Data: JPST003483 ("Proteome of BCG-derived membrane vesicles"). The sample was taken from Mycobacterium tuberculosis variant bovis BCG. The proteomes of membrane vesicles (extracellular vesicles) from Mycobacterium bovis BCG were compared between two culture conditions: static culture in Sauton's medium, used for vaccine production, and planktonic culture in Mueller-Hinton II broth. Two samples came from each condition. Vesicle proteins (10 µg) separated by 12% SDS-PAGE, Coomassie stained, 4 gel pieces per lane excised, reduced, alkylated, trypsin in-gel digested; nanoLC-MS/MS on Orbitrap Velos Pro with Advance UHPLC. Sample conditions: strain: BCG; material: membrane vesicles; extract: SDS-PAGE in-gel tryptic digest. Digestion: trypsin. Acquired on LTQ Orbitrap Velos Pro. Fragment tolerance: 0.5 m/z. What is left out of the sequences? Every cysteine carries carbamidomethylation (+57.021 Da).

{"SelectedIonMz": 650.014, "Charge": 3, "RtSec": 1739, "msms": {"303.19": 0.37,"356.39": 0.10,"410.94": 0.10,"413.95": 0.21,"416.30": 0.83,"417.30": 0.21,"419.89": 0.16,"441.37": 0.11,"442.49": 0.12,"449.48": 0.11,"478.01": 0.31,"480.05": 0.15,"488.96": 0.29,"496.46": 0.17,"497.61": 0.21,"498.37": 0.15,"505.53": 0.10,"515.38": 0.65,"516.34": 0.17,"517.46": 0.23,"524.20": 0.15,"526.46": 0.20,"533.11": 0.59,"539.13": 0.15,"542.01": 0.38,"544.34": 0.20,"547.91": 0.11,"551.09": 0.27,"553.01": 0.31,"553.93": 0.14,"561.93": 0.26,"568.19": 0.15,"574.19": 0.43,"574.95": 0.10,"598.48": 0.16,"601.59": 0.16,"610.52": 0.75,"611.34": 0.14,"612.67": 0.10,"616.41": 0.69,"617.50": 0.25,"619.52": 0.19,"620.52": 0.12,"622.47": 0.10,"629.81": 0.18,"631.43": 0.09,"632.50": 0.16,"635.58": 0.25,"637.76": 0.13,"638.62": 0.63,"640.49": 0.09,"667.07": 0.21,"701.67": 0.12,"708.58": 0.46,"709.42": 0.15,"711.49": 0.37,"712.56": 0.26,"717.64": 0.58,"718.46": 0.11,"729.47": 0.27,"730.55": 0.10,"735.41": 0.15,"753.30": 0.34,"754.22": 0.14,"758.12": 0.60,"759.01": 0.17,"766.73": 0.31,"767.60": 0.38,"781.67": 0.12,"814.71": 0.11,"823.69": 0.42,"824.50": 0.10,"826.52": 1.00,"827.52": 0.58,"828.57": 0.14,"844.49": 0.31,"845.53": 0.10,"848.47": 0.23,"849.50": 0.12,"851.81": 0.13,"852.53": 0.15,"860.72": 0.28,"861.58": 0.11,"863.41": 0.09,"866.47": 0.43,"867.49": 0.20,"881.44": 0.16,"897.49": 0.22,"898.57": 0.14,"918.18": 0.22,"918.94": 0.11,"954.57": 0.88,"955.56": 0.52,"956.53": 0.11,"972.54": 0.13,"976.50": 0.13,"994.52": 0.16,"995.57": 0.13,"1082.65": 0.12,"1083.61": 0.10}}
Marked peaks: {"y3": 303.19, "y4": 416.30, "y5": 515.38, "y6": 616.41, "y7": 729.47, "y8": 826.52, "y9": 897.49, "y9^2": 449.48, "y10": 954.57, "y10^2": 478.01, "y11": 1082.65, "y11^2": 542.01, "y15^2": 781.67, "y17^2": 860.72, "y17^3": 574.19, "y18^2": 918.18, "b5": 524.20, "b7": 753.30, "b8": 866.47, "b9": 994.52, "b10^2": 526.46, "b11^2": 561.93, "b12^2": 610.52, "b13^2": 667.07, "b14^2": 717.64, "b15^2": 766.73, "b16^2": 823.69, "b7-H2O": 735.41, "b8-H2O": 848.47, "y4 iso1": 417.30, "y5 iso1": 516.34, "y6 iso1": 617.50, "y7 iso1": 730.55, "b7 iso1": 754.22, "y8 iso1": 827.52, "b8-H2O iso1": 849.50, "b8 iso1": 867.49, "y9 iso1": 898.57, "y10 iso1": 955.56, "y11 iso1": 1083.61}
Possible sequences: {"IDGTHQTLQGAD(-18.01)LTVIGAR": "fair, 75%", "IDGTHQT(-18.01)LQGADLTVIGAR": "speculative, 5%"}
The doubt is over which residue is modified.